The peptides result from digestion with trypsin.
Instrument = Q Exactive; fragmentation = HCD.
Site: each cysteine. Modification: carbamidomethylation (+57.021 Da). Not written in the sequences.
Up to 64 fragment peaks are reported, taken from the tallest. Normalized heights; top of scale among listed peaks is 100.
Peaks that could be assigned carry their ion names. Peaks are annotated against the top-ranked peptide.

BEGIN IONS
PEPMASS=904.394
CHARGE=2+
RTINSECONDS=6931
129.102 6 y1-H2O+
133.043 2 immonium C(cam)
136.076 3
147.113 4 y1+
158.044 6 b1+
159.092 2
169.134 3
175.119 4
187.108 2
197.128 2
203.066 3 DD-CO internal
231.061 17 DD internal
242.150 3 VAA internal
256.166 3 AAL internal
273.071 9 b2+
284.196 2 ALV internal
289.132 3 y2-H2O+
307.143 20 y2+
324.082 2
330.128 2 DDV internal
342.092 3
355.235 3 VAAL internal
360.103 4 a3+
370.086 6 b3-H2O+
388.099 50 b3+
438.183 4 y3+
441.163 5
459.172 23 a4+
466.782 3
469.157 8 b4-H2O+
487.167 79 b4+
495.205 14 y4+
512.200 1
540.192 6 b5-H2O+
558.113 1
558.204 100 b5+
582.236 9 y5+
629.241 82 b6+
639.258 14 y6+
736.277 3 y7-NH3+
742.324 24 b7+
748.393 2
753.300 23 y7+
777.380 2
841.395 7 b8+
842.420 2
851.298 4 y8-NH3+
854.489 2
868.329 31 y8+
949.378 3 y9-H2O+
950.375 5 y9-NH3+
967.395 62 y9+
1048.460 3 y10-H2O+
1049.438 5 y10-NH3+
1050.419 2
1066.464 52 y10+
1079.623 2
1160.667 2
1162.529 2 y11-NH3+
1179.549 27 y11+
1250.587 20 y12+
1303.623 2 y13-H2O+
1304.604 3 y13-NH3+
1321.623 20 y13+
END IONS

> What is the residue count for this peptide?
The peptide is 17 residues long.

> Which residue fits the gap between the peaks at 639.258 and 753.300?
A gap of 114.042 fits asparagine (N), residue mass 114.043.

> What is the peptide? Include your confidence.
[+27.9949]-EDDVAALVVDNGSGMCK (very likely, 90%)

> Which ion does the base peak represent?
The peak at m/z 558.204 is b5+: the first 5 residues (EDDVA), charge 1+.

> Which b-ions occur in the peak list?
b1, b2, b3, b4, b5, b6, b7 and b8.

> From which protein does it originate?
Actin (NEMVEDRAFT_v1g169611, A7SEB1), residues 2 to 18.

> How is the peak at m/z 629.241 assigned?
The peak at m/z 629.241 comes from b6+, that is, the first 6 residues (EDDVAA), charge 1+.